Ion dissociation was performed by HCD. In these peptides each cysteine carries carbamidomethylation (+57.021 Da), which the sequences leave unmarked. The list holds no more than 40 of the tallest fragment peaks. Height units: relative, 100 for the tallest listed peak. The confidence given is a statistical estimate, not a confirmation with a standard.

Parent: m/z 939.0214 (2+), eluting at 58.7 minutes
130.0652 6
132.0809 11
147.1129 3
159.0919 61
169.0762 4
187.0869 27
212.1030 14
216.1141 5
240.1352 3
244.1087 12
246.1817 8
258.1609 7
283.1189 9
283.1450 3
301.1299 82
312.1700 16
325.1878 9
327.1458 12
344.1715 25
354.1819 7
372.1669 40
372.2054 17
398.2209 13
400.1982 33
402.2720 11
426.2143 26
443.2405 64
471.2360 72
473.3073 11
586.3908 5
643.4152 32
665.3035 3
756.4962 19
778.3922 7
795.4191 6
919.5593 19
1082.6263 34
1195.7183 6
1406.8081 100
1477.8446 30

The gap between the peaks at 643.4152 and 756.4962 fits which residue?
Here the gap is 113.0810, a match for leucine or isoleucine (L/I) with its residue mass of 113.0841.

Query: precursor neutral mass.
(m/z − 1.00728) × 2 = 1876.028 Da.

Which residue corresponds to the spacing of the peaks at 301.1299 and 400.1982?
Delta = 99.0683; match: valine (V) (residue mass 99.0684).

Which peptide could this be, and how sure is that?
GGWVAPNIYYLGLAGVVK
Confidence: very strong, 99%
Not ruled out: none

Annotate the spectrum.
147.1129 → y1
159.0919 → immonium W
212.1030 → internal-PN
216.1141 → internal-GW-CO
244.1087 → internal-GW
246.1817 → y2
283.1189 → b3-H2O
301.1299 → b3
325.1878 → internal-PNI
372.2054 → a4
400.1982 → b4
402.2720 → y4
443.2405 → a5
471.2360 → b5
473.3073 → y5
586.3908 → y6
643.4152 → y7
665.3035 → b7-NH3
756.4962 → y8
778.3922 → b8-NH3
795.4191 → b8
919.5593 → y9
1082.6263 → y10
1195.7183 → y11
1406.8081 → y13
1477.8446 → y14

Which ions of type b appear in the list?
b3, b4, b5 and b8.

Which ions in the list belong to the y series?
y1, y2, y4, y5, y6, y7, y8, y9, y10, y11, y13 and y14.

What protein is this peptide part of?
Lariat debranching enzyme (DBR1, Q9UK59), residues 97 to 114.